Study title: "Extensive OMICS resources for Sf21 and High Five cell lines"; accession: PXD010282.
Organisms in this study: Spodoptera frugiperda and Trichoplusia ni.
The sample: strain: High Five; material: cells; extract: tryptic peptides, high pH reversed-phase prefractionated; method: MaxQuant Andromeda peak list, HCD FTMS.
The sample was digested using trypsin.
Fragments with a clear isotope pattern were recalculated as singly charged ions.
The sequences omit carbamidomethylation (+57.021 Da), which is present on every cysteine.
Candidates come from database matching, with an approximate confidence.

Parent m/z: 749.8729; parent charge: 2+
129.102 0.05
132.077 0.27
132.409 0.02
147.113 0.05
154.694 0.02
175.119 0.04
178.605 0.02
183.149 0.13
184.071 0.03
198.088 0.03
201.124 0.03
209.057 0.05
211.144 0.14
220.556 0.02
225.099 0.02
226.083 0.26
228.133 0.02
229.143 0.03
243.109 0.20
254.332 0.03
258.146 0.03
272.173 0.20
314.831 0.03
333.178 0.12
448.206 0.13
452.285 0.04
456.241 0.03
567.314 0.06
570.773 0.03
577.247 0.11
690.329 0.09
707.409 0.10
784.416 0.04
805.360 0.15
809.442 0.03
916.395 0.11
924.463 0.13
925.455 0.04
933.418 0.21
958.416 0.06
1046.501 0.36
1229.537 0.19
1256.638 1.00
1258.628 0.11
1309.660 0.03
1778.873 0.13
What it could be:
#1 NQPLLQDIEN(+0.98)GEK, confident, 99%
Precursor error: +0.1 ppm
Share of listed intensity explained: 65%
Cleavages seen: 9 of 12
Measured neutral mass: 1497.731 Da
Order not fixed by the main ion series: N1-Q2, P3-L4, G11-E12
Ions assigned: 1256.638 y_11 | 1046.501 y_9 | 226.083 b_2-NH3 | 933.418 y_8 | 243.109 b_2 | 805.360 y_7 | 211.144 int PL | 448.206 y_4 | 183.149 int PL-CO | 333.178 y_3 | 577.247 y_5 | 916.395 y_8-NH3 | 690.329 y_6 | 567.314 int PLLQD | 129.102 y_1-H2O | 147.113 y_1 | 452.285 int QPLL | 258.146 y_2-H2O | 225.099 b_2-H2O